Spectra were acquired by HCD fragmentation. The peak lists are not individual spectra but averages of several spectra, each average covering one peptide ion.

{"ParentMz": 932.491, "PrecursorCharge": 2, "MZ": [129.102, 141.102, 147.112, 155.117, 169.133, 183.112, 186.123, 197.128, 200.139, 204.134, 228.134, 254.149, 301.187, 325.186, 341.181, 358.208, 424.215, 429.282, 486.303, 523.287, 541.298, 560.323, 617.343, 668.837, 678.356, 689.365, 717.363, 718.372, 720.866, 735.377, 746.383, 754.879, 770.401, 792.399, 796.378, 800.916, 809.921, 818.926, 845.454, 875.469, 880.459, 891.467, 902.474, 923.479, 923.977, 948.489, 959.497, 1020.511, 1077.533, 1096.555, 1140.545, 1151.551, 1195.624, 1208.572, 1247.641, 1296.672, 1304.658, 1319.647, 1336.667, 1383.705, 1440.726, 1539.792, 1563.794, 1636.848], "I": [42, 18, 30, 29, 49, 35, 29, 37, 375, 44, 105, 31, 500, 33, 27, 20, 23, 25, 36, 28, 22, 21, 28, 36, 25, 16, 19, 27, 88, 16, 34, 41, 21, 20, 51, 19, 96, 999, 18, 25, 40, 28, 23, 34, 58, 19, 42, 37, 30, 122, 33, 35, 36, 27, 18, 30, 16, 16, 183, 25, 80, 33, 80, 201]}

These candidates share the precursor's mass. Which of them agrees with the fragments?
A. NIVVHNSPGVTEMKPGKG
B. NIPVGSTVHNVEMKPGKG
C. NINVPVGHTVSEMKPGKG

Which one? B, NIPVGSTVHNVEMKPGKG.

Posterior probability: 99%
Explained peaks:
  818.926 y16++
  200.139 a2+
  1636.848 y16+
  1096.555 y10+
  228.134 b2+
  809.921 y16-H2O++
  720.866 y14++
  1440.726 y14+
  923.977 prec-NH3++
  169.133 internal PV-CO
  204.134 y2+
  959.497 y9+
  197.128 internal PV
  1195.624 y11+
  486.303 y5+
  923.479 prec-H2O++
  746.383 y7+
  325.186 b3+
  1539.792 y15+
  254.149 internal PVG
  1296.672 y12+
  186.123 y2-H2O+
  617.343 y6+
  341.181 y4-NH3+
  1383.705 y13+
  875.469 y17++
  541.298 internal PVGSTV
  770.401 y15++
  358.208 y4+
  845.454 y8+
  1247.641 b12+